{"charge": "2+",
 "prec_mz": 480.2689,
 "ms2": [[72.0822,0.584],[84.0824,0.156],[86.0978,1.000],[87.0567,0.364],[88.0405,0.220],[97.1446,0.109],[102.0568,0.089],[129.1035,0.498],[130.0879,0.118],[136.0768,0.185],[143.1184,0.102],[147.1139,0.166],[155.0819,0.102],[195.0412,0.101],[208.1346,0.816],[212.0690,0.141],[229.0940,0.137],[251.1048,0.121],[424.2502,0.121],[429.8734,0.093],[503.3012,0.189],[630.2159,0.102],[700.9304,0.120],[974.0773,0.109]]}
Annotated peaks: no ion series assigned
Leading candidate: no confident match
Precursor neutral mass: 958.523 Da

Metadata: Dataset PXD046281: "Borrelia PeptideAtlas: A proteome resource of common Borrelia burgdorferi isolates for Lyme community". Taxonomy: Borreliella burgdorferi.